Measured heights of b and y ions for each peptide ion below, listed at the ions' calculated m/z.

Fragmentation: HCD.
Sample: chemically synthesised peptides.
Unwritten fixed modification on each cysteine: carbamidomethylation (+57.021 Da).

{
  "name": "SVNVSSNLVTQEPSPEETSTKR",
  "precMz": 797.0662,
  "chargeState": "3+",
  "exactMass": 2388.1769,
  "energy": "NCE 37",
  "peak_mz": [175.12, 187.11, 301.15, 303.21, 400.22, 404.26, 474.24, 487.25, 491.29, 517.76, 566.29, 592.34, 721.38, 745.36, 801.41, 850.43, 851.44, 947.48, 1034.51, 1131.56, 1260.61, 1388.67, 1489.71, 1588.78],
  "i": [0.14, 0.41, 0.54, 0.02, 0.06, 0.02, 0.18, 0.02, 0.06, 0.03, 0.10, 0.13, 0.14, 0.03, 0.02, 0.06, 0.03, 0.29, 0.08, 1.00, 0.16, 0.08, 0.23, 0.07],
  "label": ["y1", "b2", "b3", "y2", "b4", "y3", "y8^2", "b5", "y4", "y9^2", "y10^2", "y5", "y6", "y13^2", "b8", "y7", "y15^2", "y8", "y9", "y10", "y11", "y12", "y13", "y14"]
}

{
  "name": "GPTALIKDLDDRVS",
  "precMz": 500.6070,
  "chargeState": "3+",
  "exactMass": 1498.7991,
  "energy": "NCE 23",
  "peak_mz": [106.05, 155.08, 256.13, 296.14, 327.17, 341.22, 352.68, 361.22, 398.73, 440.25, 455.27, 474.24, 476.25, 512.79, 530.79, 553.33, 587.33, 591.27, 622.85, 673.37, 697.89, 704.36, 796.46, 819.38, 947.48],
  "i": [0.05, 0.29, 0.19, 0.02, 0.07, 0.02, 0.02, 0.03, 0.03, 0.08, 0.02, 0.15, 0.14, 0.02, 0.40, 0.03, 0.65, 0.18, 0.81, 1.00, 0.02, 0.03, 0.03, 0.06, 0.02],
  "label": ["y1", "b2", "b3", "y5^2", "b4", "b7^2", "y6^2", "y3", "b8^2", "b5", "b9^2", "y8^2", "y4", "b10^2", "y9^2", "b6", "y10^2", "y5", "y11^2", "y12^2", "b13^2", "y6", "b8", "y7", "y8"]
}

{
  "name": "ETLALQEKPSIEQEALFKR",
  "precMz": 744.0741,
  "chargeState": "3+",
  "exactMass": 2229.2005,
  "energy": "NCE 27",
  "peak_mz": [175.12, 231.10, 303.21, 317.71, 344.18, 382.23, 415.22, 446.26, 450.28, 510.78, 528.30, 563.37, 567.32, 634.40, 656.36, 659.36, 670.36, 723.41, 763.45, 785.40, 787.93, 798.91, 851.96, 890.97, 891.50, 908.50, 913.50, 944.02, 1000.56, 1020.55, 1051.09, 1097.58, 1133.63, 1210.67, 1220.66, 1317.72, 1339.71, 1445.81],
  "i": [0.16, 0.28, 0.07, 0.07, 0.30, 0.03, 0.34, 0.08, 0.16, 0.11, 0.10, 0.18, 0.03, 0.33, 0.05, 0.44, 0.03, 0.44, 0.30, 0.05, 0.44, 0.03, 0.67, 0.05, 0.33, 1.00, 0.02, 0.87, 0.34, 0.21, 0.02, 0.03, 0.03, 0.03, 0.03, 0.51, 0.03, 0.02],
  "label": ["y1", "b2", "y2", "y5^2", "b3", "y6^2", "b4", "y7^2", "y3", "y8^2", "b5", "y4", "y9^2", "y5", "b6", "y11^2", "b12^2", "y12^2", "y6", "b7", "y13^2", "b14^2", "y14^2", "b16^2", "y7", "y15^2", "b8", "y16^2", "y17^2", "y8", "y18^2", "b10", "y9", "b11", "y10", "y11", "b12", "y12"]
}

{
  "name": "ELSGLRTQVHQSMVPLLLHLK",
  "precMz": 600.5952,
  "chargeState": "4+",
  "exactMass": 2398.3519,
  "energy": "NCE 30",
  "peak_mz": [147.11, 243.13, 255.67, 260.20, 312.22, 397.26, 417.28, 466.82, 510.34, 561.31, 623.42, 625.34, 668.85, 719.75, 734.37, 757.44, 783.91, 832.43, 833.56, 888.97, 932.63, 984.55, 1121.61, 1150.70],
  "i": [0.10, 0.06, 0.02, 0.11, 0.05, 0.21, 0.70, 0.02, 0.35, 0.07, 0.63, 0.17, 0.56, 0.44, 0.69, 0.06, 0.86, 0.02, 1.00, 0.10, 0.03, 0.07, 0.03, 0.03],
  "label": ["y1", "b2", "y4^2", "y2", "y5^2", "y3", "y7^2", "y8^2", "y4", "b10^2", "y5", "b11^2", "b12^2", "y19^3", "b13^2", "y20^3", "b14^2", "b15^2", "y7", "b16^2", "y8", "b9", "b10", "y10"]
}

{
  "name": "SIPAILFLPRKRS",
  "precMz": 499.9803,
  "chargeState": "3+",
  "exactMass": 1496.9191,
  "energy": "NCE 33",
  "peak_mz": [201.12, 378.75, 452.28, 508.82, 565.36, 600.88, 649.41],
  "i": [0.09, 0.01, 0.09, 0.23, 0.50, 0.56, 1.00],
  "label": ["b2", "y6^2", "y7^2", "y8^2", "y9^2", "y10^2", "y11^2"]
}

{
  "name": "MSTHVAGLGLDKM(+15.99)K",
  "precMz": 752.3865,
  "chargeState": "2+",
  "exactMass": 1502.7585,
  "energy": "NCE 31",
  "peak_mz": [147.11, 219.08, 294.15, 422.24, 457.19, 537.27, 556.25, 592.83, 605.82, 627.29, 643.35, 650.35, 679.33, 684.31, 686.87, 707.38, 797.40, 820.46, 854.42, 877.48, 948.52, 967.50, 1047.59, 1082.53, 1184.65, 1210.62, 1372.73],
  "i": [0.07, 0.03, 0.41, 0.33, 0.77, 0.12, 1.00, 0.39, 0.05, 0.44, 0.33, 0.06, 0.09, 0.14, 0.20, 0.28, 0.26, 0.11, 0.11, 0.46, 0.99, 0.12, 0.39, 0.28, 0.06, 0.22, 0.02],
  "label": ["y1", "b2", "y2", "y3", "b4", "y4", "b5", "y11^2", "b12^2", "b6", "y12^2", "y5", "b13^2", "b7", "y13^2", "y6", "b8", "y7", "b9", "y8", "y9", "b10", "y10", "b11", "y11", "b12", "y13"]
}

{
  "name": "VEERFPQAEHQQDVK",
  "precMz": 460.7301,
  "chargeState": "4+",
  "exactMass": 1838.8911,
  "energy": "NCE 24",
  "peak_mz": [147.11, 229.12, 246.18, 377.70, 393.86, 443.72, 477.74, 489.27, 494.92, 514.26, 532.25, 537.93, 541.76, 580.95, 590.29, 612.29, 617.33, 661.33, 676.32, 754.38, 797.87],
  "i": [0.09, 0.15, 0.48, 0.03, 0.02, 0.01, 0.03, 0.01, 0.03, 0.02, 0.14, 0.68, 0.01, 1.00, 0.05, 0.02, 0.03, 0.03, 0.01, 0.03, 0.06],
  "label": ["y1", "b2", "y2", "y6^2", "y10^3", "b7^2", "y8^2", "y4", "y12^3", "b4", "b13^3", "y13^3", "y9^2", "y14^3", "y10^2", "b10^2", "y5", "b5", "b11^2", "y6", "b13^2"]
}

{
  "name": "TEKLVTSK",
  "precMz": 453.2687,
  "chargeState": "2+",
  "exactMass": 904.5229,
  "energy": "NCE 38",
  "peak_mz": [147.11, 231.10, 234.14, 335.19, 338.22, 359.19, 434.26, 472.28, 547.34, 571.34, 675.44],
  "i": [1.00, 0.17, 0.57, 0.65, 0.06, 0.13, 0.41, 0.18, 0.50, 0.07, 0.39],
  "label": ["y1", "b2", "y2", "y3", "y6^2", "b3", "y4", "b4", "y5", "b5", "y6"]
}

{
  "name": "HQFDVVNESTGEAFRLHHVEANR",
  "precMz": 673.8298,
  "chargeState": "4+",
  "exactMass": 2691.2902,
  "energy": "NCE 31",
  "peak_mz": [175.12, 266.12, 360.20, 363.19, 363.68, 420.70, 431.72, 485.22, 489.24, 528.22, 546.28, 575.29, 588.31, 618.31, 627.29, 639.84, 656.32, 656.65, 675.36, 722.37, 725.37, 726.36, 735.36, 739.88, 768.39, 818.92, 840.40, 862.43, 926.96, 969.44, 983.98, 984.47, 1033.51],
  "i": [0.12, 0.32, 0.13, 0.20, 0.17, 0.07, 0.06, 0.06, 0.20, 0.25, 0.13, 0.12, 0.29, 0.06, 0.84, 0.09, 0.16, 0.09, 0.33, 0.04, 0.10, 0.54, 0.06, 0.17, 1.00, 0.70, 0.33, 0.90, 0.23, 0.10, 0.52, 0.71, 0.13],
  "label": ["y1", "b2", "y3", "y6^2", "b6^2", "b7^2", "y7^2", "b8^2", "y4", "b4", "y14^3", "y15^3", "y5", "y16^3", "b5", "y10^2", "y17^3", "b17^3", "y11^2", "y19^3", "y6", "b6", "b19^3", "y12^2", "y13^2", "y14^2", "b7", "y7", "y16^2", "b8", "y17^2", "b17^2", "y18^2"]
}

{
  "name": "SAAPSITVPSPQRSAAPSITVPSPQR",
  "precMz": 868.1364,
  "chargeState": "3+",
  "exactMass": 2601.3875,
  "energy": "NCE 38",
  "peak_mz": [159.08, 175.12, 230.11, 303.18, 327.17, 400.23, 487.26, 584.32, 683.38, 733.91, 784.43, 846.46, 889.98, 897.52, 938.51, 984.55, 988.04, 1038.56, 1081.60, 1095.11, 1138.62, 1152.64, 1187.15, 1223.67, 1292.70, 1310.71],
  "i": [0.34, 0.46, 0.13, 0.04, 0.04, 0.16, 0.05, 0.63, 0.10, 0.03, 0.20, 0.06, 0.03, 0.05, 1.00, 0.06, 0.17, 0.26, 0.33, 0.05, 0.08, 0.11, 0.09, 0.08, 0.10, 0.12],
  "label": ["b2", "y1", "b3", "y2", "b4", "y3", "y4", "y5", "y6", "y14^2", "y7", "y16^2", "y17^2", "y8", "y18^2", "y9", "y19^2", "y20^2", "y10", "y21^2", "y22^2", "y11", "y23^2", "y12", "b13", "y13"]
}

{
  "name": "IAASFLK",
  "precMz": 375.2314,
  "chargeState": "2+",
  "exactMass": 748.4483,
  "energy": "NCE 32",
  "peak_mz": [147.11, 185.13, 256.17, 260.20, 343.20, 407.27, 490.27, 494.30, 565.33, 636.37],
  "i": [0.30, 0.33, 0.03, 0.52, 0.02, 0.23, 0.06, 0.27, 0.58, 1.00],
  "label": ["y1", "b2", "b3", "y2", "b4", "y3", "b5", "y4", "y5", "y6"]
}

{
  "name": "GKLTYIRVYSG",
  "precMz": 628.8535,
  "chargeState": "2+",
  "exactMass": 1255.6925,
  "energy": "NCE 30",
  "peak_mz": [163.07, 186.12, 299.21, 326.13, 400.26, 416.76, 466.29, 547.82, 563.32, 581.30, 591.34, 600.34, 676.40, 694.39, 832.50, 857.45, 931.57, 958.50, 1071.58, 1094.64],
  "i": [0.07, 0.72, 0.33, 0.03, 0.09, 0.02, 0.02, 0.10, 0.05, 0.14, 0.06, 0.07, 0.02, 0.24, 0.03, 0.47, 0.04, 1.00, 0.82, 0.04],
  "label": ["y2", "b2", "b3", "y3", "b4", "b7^2", "b8^2", "b9^2", "b5", "y5", "b10^2", "y10^2", "b6", "y6", "b7", "y7", "b8", "y8", "y9", "b9"]
}

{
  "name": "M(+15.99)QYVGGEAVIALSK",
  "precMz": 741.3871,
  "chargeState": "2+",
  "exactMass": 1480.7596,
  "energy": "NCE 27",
  "peak_mz": [147.11, 234.14, 276.10, 347.23, 418.27, 439.16, 531.35, 538.23, 595.25, 630.42, 701.46, 781.32, 830.50, 852.36, 887.52, 944.54, 951.42, 1043.61, 1064.51, 1135.55, 1206.67, 1248.63, 1334.73],
  "i": [0.04, 0.15, 0.57, 0.08, 0.18, 0.72, 0.11, 0.21, 0.03, 0.05, 0.07, 0.02, 0.04, 0.03, 0.15, 1.00, 0.05, 0.60, 0.03, 0.03, 0.46, 0.01, 0.03],
  "label": ["y1", "y2", "b2", "y3", "y4", "b3", "y5", "b4", "b5", "y6", "y7", "b7", "y8", "b8", "y9", "y10", "b9", "y11", "b10", "b11", "y12", "b12", "y13"]
}